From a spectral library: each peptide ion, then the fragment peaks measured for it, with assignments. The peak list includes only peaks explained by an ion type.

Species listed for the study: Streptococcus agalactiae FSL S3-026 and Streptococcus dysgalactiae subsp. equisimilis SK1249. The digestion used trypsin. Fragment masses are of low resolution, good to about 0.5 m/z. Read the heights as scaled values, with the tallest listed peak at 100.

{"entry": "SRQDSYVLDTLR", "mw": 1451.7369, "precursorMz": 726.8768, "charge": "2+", "Mz": [1064.43,389.20,487.22,966.53,1065.47,967.52,716.29,717.61,488.15,390.22,617.21,1209.55,949.46,1210.55,504.22,1278.59,1279.64,836.47,1165.66], "int": [100.0,76.4,57.8,56.0,42.6,35.4,28.1,26.3,16.7,14.6,12.3,10.0,9.1,6.7,6.3,6.2,6.0,5.4,5.1], "label": ["b9","y3","b4","y8","b9 iso1","y8 iso1","y6","p-H2O 2+","b4 iso1","y3 iso1","y5","y10","b8","y10 iso1","y4","b11","b11 iso1","b7","b10"]}
Conf.: 99%

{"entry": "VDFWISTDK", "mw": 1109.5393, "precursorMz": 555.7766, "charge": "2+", "Mz": [896.49,546.59,450.20,897.45,749.38,448.91,563.34,661.32,215.03,362.16,750.38,363.16,662.36,451.24,564.35,530.31,1011.48,849.44,964.47], "int": [100.0,97.2,73.5,51.9,50.0,44.0,39.0,38.9,24.8,23.3,22.7,16.9,15.1,15.0,14.0,12.0,10.0,10.0,9.1], "label": ["y7","p-H2O 2+","y4","y7 iso1","y6","y7 2+","y5","b5","b2","b3","y6 iso1","y3","b5 iso1","y4 iso1","y5 iso1","b4-H2O","y8","b7","b8"]}
Conf.: 99%

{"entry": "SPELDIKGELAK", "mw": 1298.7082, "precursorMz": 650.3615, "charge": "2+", "Mz": [641.55,558.49,517.28,873.51,542.26,758.51,607.09,986.60,874.49,549.51,1153.59,969.60,494.01,627.39,987.62,759.50,518.30,314.10,1154.61,1115.68,331.21,783.40,427.17,296.10,1082.52,543.30,1116.66,1083.57,399.25], "int": [100.0,55.0,46.0,43.9,34.9,32.5,28.9,27.8,24.0,21.8,19.5,18.1,16.7,16.6,16.3,15.3,14.1,14.0,13.1,11.1,10.9,9.8,9.8,9.8,9.0,8.6,7.3,7.2,6.1], "label": ["p-H2O 2+","y10 2+","y5","y8","b5","y7","y11 2+","y9","y8 iso1","y10-H2O 2+","b11","y9-NH3 or b9","y9 2+","y6-H2O or a6","y9 iso1","y7 iso1","y5 iso1","b3","b11 iso1","y10","y3","b7","b4","b3-H2O","b10","b5 iso1","y10 iso1","b10 iso1","a4"]}
Conf.: 99%